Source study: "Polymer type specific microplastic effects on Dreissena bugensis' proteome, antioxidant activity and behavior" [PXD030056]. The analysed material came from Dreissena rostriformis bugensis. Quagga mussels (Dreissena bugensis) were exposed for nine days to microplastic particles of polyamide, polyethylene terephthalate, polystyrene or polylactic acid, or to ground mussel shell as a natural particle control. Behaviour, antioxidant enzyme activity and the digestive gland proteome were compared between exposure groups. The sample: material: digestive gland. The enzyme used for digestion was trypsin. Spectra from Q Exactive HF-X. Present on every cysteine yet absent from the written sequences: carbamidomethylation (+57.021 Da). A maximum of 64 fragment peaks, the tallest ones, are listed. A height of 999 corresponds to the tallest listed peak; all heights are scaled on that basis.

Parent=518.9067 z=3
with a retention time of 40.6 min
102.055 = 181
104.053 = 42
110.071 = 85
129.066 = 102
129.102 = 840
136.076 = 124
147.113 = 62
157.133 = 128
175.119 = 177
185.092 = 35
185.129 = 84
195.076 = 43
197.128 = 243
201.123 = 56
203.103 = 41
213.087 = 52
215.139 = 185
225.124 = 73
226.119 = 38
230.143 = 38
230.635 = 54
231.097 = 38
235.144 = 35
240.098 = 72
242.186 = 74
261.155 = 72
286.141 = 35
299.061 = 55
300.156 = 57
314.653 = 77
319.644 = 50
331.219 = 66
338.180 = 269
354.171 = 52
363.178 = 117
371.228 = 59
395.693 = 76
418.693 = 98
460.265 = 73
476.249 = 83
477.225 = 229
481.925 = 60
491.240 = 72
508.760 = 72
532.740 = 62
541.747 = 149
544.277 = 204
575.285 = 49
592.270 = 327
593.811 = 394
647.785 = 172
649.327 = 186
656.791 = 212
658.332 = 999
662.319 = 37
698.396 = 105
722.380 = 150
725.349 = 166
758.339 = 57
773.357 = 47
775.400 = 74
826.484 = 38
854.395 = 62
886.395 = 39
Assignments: a1+ = 102.055, imm. Y = 136.076, y1+ = 175.119, int ET-CO = 203.103, int ET-H2O = 213.087, a2+ = 215.139, b2-H2O+ = 225.124, y3++ = 230.143, int ET = 231.097, y2+ = 331.219, y5++ = 338.180, y6++ = 395.693, y7++ = 477.225, y8-H2O++ = 532.740, y8++ = 541.747, y9++ = 592.270, y10-H2O++ = 647.785, y10++ = 656.791, y5-NH3+ = 658.332, y6-NH3+ = 773.357
Candidates:
1. ELETEYDSEQRR (prob. 99%)
PTMs: none
Precursor mass error: +1.6 ppm
Matched intensity: 43%
Measured neutral mass: 1553.698 Da